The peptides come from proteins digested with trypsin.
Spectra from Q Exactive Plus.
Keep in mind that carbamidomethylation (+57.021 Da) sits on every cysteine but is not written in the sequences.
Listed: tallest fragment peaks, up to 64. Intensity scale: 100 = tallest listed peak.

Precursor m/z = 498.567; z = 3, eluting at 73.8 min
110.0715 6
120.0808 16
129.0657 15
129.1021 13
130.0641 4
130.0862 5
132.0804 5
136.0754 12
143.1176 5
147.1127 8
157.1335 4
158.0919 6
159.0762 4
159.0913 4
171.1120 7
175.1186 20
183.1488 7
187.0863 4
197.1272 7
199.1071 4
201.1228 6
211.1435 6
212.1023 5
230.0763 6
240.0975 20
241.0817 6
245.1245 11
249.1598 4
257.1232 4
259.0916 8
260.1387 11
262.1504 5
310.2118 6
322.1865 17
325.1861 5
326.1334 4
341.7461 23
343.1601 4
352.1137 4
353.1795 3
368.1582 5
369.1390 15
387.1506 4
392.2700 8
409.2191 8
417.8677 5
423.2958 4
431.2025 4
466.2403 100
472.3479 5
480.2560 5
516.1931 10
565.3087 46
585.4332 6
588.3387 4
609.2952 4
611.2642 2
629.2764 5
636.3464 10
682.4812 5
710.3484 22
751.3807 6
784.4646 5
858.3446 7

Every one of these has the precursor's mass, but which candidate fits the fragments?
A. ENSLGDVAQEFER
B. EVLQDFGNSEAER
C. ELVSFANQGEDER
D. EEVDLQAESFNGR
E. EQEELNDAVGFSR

EQEELNDAVGFSR, option E. How many b and y ions does each candidate match? 1 for A, 1 for B, 1 for C, 2 for D and 10 for E.

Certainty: 0.99
Peaks accounted for: 120.0808 = immonium F, 143.1176 = int(AV-CO), 158.0919 = y(1)-NH3, 171.1120 = int(AV), 175.1186 = y(1), 230.0763 = int(ND), 240.0975 = b(2)-H2O, 241.0817 = b(2)-NH3, 245.1245 = y(2)-NH3, 259.0916 = int(EE), 262.1504 = y(2), 343.1601 = int(LND), 369.1390 = b(3)-H2O, 387.1506 = b(3), 409.2191 = y(3), 466.2403 = y(4), 516.1931 = b(4), 565.3087 = y(5), 611.2642 = b(5)-H2O, 629.2764 = b(5), 636.3464 = y(6), 858.3446 = b(7)